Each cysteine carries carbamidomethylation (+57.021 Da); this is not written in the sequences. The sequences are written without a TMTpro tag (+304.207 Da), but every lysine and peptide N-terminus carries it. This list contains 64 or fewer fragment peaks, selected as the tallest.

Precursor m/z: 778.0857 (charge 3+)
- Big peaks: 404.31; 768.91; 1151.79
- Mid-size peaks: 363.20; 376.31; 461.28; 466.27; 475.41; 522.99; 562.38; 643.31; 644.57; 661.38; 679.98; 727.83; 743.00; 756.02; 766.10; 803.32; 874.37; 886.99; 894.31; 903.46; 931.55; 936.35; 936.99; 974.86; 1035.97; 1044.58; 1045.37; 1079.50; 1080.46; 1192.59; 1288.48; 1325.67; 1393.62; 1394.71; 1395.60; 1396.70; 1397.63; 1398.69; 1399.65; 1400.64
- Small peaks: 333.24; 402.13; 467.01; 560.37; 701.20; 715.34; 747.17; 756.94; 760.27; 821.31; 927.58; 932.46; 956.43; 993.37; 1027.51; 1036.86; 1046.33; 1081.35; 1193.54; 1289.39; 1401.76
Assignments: y3 +ASR at 333.24, y4 +Q at 461.28, y5 +V at 560.37, y8 +TEL at 903.46, y12 at 1288.48, y13^2 +L at 701.20, b3 +LNE at 661.38, b5 +AA at 803.32, b6 +A at 874.37, b7 +G at 931.55, b8 +L at 1044.58, b10^2 +N[Deamidated]Q at 644.57, b11^2 +A at 679.98, b13^2 +AT at 766.10, b15^2 +EL at 886.99, b16^2 +V at 936.35, b18^2 +QA at 1035.97, b19^2 +S at 1079.50, y9-H2O at 956.43, b3-H2O at 643.31, b16-H2O^2 at 927.58, b8^2 or y10^2 at 522.99, b7 iso1 at 932.46, y12 iso1 at 1289.39
Candidates, best first:
1. LNEAAAGLN[Deamidated]QAATELVQASR (70%)
2. LNEAAAGLNQ[Deamidated]AATELVQASR (25%)
Protein match: Talin-1 (TLN1, Q9Y490); Position in protein: 1242-1261; Taxon: Homo sapiens; Observed mass: 2331.235 Da

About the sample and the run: Organism: Homo sapiens. Sample conditions: material: cultured cells; health: pancreatic ductal adenocarcinoma (KRAS mutant); extract: total peptides (global proteome); multiplexed conditions: SCH772984 1 uM vs vehicle (DMSO), 1 h and 24 h; fraction: 15. Protease used: trypsin. Instrument: Orbitrap Fusion Lumos (fragmentation by CID). Low-resolution MS/MS; allow 0.5 m/z on fragment masses.